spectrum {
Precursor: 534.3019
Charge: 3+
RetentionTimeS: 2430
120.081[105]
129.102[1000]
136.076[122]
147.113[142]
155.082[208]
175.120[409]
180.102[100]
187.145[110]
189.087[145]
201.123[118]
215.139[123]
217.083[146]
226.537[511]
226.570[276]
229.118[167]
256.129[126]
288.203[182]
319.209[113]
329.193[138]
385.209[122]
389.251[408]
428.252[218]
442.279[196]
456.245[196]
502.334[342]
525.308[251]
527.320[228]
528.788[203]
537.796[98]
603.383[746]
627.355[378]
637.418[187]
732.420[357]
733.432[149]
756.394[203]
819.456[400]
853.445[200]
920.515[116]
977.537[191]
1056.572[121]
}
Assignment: VKDLAPGTSETITLR - high
Molecular formula: C69H121N19O24 | Calculated mass: 1599.8832 Da | Matched intensity: 43% | Backbone bonds with an ion: 10 of 14 | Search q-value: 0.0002 | From protein: beta-glucosidase (FOMPIDRAFT_80649, S8DU32) | Observed mass: 1599.884 Da
Marked peaks: y1 175.120 | y2 288.203 | y3 389.251 | y4 502.334 | y5 603.383 | y6 732.420 | y7 819.456 | y8 920.515 | y9 977.537 | y10++ 537.796 | b5 527.320 | y10-H2O 1056.572 | y10-H2O++ 528.788 | int PGT 256.129 | int KDLA 428.252

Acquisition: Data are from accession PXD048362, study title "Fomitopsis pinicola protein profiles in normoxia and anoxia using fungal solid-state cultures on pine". The biological material was derived from Fomitopsis pinicola. Digestion: trypsin. MS instrument: Orbitrap Exploris 480.